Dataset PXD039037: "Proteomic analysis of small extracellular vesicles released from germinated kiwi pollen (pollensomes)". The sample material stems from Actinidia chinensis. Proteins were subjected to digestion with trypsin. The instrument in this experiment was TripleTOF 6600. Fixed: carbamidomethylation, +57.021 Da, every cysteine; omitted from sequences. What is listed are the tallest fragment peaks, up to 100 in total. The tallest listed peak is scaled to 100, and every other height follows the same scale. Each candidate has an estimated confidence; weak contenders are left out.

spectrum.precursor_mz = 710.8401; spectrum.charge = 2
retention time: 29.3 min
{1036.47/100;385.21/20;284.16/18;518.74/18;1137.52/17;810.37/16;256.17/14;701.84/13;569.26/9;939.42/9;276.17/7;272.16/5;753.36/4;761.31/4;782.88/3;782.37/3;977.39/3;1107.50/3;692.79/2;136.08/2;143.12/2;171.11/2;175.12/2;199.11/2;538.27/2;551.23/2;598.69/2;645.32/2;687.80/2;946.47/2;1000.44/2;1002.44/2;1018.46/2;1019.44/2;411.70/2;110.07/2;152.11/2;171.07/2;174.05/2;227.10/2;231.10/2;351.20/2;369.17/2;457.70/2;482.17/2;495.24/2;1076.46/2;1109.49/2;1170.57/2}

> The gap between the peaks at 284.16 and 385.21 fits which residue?
Measured gap 101.05 versus residue mass 101.05: a match to threonine (T).

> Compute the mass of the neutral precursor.
Multiplying (m/z − 1.00728) by 2 gives a neutral mass of 1419.666 Da.

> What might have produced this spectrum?
(ac)-AGLTPEGSQFDTR
ID confidence: 0.99
Competing matches: -

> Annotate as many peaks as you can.
y1 175.12, y2 276.17, y6 753.36, y7 810.37, y8 939.42, y9 1036.47, y9^2 518.74, y10 1137.52, y10^2 569.26, b2 171.07, b3 284.16, b4 385.21, y9-H2O 1018.46, y9-NH3 1019.44, y12-H2O^2 645.32, a3 256.17, p-H2O^2 701.84, int. GL-CO 143.12, int. GL 171.11, int. PE 227.10, int. GLT 272.16

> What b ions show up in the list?
b2, b3 and b4.

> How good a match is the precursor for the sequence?
m/z calculated: 710.8388. Resulting error: +1.8 ppm.